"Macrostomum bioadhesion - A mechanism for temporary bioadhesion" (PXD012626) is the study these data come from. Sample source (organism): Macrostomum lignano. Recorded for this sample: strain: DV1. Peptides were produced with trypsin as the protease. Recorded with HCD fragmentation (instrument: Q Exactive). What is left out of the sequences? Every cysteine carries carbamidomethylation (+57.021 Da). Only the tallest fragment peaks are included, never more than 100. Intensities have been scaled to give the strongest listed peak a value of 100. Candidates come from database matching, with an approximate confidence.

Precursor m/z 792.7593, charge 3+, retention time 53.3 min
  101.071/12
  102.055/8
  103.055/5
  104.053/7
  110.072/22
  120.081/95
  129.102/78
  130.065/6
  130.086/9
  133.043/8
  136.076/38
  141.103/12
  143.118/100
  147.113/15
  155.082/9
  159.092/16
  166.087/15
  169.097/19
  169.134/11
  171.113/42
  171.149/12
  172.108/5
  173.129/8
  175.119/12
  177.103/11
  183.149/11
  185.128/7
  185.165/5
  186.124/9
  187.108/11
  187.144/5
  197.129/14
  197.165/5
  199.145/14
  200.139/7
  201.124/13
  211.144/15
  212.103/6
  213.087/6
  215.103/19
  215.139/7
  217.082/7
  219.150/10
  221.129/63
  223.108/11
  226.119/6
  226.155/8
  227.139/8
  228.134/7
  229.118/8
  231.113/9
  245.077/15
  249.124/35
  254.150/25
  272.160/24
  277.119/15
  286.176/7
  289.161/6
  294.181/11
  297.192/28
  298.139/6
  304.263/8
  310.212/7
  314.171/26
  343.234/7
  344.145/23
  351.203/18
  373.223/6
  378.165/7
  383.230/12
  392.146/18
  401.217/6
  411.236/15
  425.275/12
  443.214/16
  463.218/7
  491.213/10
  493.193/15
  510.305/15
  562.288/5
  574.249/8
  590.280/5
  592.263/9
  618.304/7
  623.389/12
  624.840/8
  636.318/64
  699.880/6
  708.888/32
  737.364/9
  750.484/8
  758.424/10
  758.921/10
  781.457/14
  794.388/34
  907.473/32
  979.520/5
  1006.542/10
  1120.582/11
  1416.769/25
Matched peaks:
102.055 immonium E
104.053 immonium M
120.081 immonium F
129.102 y1-H2O+
130.086 y1-NH3+
143.118 a2+
147.113 y1+
171.113 b2+
254.150 b3-H2O+
272.160 b3+
294.181 y2+
297.192 int. PAK
314.171 int. DVV
344.145 int. EDV
351.203 y3+
378.165 int. TFE
392.146 int. FED
401.217 b4-H2O+
411.236 int. PAKN
443.214 int. EDVV
491.213 int. FEDV
493.193 int. TFED
510.305 int. PAKNV
623.389 int. PAKNVL
624.840 y12++
636.318 y6+
699.880 y14-H2O++
708.888 y14++
737.364 y7+
758.424 y15++
758.921 y15++ iso1
794.388 y8+
907.473 y9+
979.520 y19++
1006.542 y10+
1120.582 y11+
1416.769 y14+
First choice: GITFEDVVVPAKNVLGTPGMGFK, secure
Modifications: none | Chemical formula: C109H174N26O31S | Calculated monoisotopic mass: 2375.2559 Da | Error: +0.1 ppm | Cleavages seen: 15 of 22 | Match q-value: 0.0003 | Observed mass: 2375.256 Da